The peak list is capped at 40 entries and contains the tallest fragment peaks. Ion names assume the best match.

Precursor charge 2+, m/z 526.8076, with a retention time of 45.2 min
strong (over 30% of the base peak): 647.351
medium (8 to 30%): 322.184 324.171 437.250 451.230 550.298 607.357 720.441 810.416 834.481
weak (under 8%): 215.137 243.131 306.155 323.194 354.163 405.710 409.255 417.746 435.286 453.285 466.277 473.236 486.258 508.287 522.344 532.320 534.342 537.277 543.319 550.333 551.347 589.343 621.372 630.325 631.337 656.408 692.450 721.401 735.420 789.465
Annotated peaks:
306.155  b3-H2O
409.255  a4
417.746  b8^2
437.250  b4
486.258  y5-NH3
522.344  a5
532.320  b5-H2O
550.333  b5
589.343  b6-H2O
607.357  b6
692.450  a7
720.441  b7
834.481  b8
Suggested sequence: VSHLLGINVT
P(correct): 0.99
Modifications: none
Calculated mass: 1051.6026 Da
Mass error: -1.8 ppm
Backbone bonds with an ion: 5 of 9
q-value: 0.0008
Observed mass: 1051.601 Da
Termini: one end was not made by the enzyme

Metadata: Derived from Homo sapiens. The sample: strain: FreeStyle 293-F; material: cells; treatment: vehicle (DMSO); time: 10 min. Proteins were subjected to digestion with trypsin.